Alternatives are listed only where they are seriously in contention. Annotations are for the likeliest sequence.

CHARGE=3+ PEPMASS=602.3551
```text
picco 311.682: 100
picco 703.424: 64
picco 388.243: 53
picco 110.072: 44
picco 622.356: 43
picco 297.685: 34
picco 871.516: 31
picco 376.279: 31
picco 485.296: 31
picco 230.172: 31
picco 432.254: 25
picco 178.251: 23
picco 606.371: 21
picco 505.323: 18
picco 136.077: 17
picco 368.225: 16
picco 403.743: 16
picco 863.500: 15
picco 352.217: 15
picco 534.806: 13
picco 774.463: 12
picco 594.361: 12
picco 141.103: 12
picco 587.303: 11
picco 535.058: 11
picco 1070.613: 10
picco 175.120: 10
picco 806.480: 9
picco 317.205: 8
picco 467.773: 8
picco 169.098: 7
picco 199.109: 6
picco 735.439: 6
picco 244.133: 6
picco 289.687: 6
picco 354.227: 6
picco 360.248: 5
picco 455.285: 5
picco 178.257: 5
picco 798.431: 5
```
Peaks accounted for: y(1) (376.279); y(2) (505.323); y(3) (606.371); y(4) (703.424); y(4)++ (352.217); y(5) (774.463); y(6) (871.516); y(9) (1070.613); b(1) (317.205); b(2) (388.243); b(3) (485.296); b(4) (622.356); b(4)++ (311.682); b(5) (735.439); b(5)++ (368.225); b(6) (806.480); b(6)++ (403.743); b(7) (863.500); b(7)++ (432.254); b(8)++ (467.773); a(2) (360.248); a(4) (594.361); int. AP-CO (141.103); int. AP (169.098); int. PT (199.109); H immonium (110.072); whole tag (230.172)
First choice: [TMT6plex]-SAPHIAGAPAPTEK[TMT6plex]
Posterior probability: 0.99
Modified residues: a TMT 6/10/11-plex tag on the N-terminus and a TMT 6/10/11-plex tag on K14
Chemical formula: C75[13C]8H135N19[15N]2O23
Monoisotopic mass: 1804.0249 Da
Error: +10.3 ppm
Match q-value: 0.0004
From protein: Nitrate reductase gamma subunit (Dhaf_0248, B8G0P7)
Species: Desulfitobacterium hafniense
Observed mass: 1804.043 Da
Termini: one end was not made by the enzyme
Order taken from the database: none

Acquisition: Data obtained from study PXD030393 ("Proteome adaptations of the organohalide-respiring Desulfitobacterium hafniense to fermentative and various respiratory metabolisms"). This one is from Desulfitobacterium hafniense DCB-2. Recorded for this sample: strain: DCB-2; material: cells; extract: OFF-Gel peptide fraction; fraction: 09. The peptides result from digestion with trypsin. Fragmentation: HCD; instrument: Orbitrap Fusion Lumos.